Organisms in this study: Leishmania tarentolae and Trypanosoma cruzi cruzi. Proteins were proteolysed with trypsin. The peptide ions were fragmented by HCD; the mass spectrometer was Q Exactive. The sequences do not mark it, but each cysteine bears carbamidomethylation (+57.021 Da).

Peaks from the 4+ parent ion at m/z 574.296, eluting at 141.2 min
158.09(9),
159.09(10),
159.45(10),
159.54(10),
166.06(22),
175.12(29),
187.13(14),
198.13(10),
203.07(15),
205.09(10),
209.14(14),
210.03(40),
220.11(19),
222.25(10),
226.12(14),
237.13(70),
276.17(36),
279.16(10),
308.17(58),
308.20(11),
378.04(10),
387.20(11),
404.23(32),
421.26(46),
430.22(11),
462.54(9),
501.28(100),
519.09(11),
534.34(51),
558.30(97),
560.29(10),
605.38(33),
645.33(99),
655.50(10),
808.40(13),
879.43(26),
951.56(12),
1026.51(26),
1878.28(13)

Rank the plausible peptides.
VHALLASDEGFKFAYSGPQTR, probability 99%

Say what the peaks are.
| m/z | ion |
|---|---|
| 175.12 | y1 |
| 276.17 | y2 |
| 404.23 | y3 |
| 501.28 | y4 |
| 558.30 | y5 |
| 645.33 | y6 |
| 808.40 | y7 |
| 879.43 | y8 |
| 1026.51 | y9 |
| 237.13 | b2 |
| 308.17 | b3 |
| 421.26 | b4 |
| 534.34 | b5 |
| 605.38 | b6 |
| 158.09 | y1-NH3 |
| 387.20 | y3-NH3 |
| 209.14 | a2 |
| 203.07 | int(SD) |
| 226.12 | int(PQ) |

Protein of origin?
Uncharacterized protein (LtaPh_1507700, A0A640KDV4, Leishmania tarentolae), residues 517 to 537.

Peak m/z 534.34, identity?
m/z: 534.34 | Ion: b5 | Description: the first 5 residues (VHALL), charge 1+